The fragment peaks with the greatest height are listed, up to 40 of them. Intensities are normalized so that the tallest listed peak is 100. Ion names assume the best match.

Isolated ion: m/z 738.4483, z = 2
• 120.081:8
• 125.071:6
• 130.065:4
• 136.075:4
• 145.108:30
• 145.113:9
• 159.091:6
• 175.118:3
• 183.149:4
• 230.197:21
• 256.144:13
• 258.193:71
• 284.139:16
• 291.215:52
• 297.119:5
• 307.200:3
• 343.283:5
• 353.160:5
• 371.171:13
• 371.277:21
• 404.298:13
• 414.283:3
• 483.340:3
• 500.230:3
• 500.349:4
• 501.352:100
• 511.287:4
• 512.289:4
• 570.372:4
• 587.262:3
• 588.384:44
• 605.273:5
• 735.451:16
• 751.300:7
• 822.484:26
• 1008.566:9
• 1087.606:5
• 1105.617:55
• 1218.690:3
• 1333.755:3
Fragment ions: y1 +K[iTRAQ4plex] at 291.215, y2 +L at 404.298, y3 +P at 501.352, y4 +S at 588.384, y5 +F at 735.451, y6 +S at 822.484, y7 +W at 1008.566, y8 +P at 1105.617, y9 +I at 1218.690, b1 +[iTRAQ4plex]-L at 258.193, b2 +I at 371.277, y3-H2O at 483.340, y4-H2O at 570.372, y8-H2O at 1087.606, a1 at 230.197, a2 at 343.283, int(PW-CO) at 256.144, int(PW) at 284.139, int(PWS-H2O) at 353.160, int(PWS) at 371.171, int(PWSFS) at 605.273, imm F at 120.081, imm W at 159.091, intact tag at 145.108
Candidate: [iTRAQ4plex]-LIPWSFSPLK[iTRAQ4plex] (99%)
Explained intensity: 89%; Cleavages seen: 9 of 9; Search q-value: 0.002; Measured neutral mass: 1474.882 Da

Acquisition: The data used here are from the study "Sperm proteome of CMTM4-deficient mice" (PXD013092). Source species: Mus musculus. Proteins were proteolysed with trypsin. Tandem mass spectra were obtained on Q Exactive.